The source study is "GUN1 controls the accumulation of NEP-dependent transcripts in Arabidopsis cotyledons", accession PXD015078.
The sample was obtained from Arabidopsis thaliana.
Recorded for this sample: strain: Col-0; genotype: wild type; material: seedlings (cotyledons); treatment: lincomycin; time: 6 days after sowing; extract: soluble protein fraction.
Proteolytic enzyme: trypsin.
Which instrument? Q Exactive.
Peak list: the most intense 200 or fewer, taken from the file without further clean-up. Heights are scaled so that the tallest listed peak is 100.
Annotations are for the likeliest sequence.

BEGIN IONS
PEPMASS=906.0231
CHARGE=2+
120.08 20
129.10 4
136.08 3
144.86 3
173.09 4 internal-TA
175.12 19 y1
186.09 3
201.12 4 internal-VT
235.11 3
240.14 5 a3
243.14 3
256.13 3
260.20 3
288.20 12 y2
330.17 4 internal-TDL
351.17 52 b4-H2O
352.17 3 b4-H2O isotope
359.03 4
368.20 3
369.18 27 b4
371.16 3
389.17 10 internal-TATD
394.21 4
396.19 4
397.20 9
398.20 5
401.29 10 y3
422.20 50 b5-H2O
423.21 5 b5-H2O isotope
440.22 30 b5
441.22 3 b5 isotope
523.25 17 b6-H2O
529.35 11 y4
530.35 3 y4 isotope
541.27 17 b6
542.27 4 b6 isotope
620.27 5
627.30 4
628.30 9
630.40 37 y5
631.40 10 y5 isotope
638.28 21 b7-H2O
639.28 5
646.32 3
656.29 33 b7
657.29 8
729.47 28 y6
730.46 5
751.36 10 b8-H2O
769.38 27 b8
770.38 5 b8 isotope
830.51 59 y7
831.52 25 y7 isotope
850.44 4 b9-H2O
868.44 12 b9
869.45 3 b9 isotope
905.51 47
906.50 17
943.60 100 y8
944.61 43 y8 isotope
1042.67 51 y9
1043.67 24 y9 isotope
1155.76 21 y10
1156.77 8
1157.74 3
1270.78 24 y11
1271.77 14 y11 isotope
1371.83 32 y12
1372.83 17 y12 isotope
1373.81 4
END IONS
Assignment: (-18.01)-EGVTATDLVLTVTQILR (confidence 75%)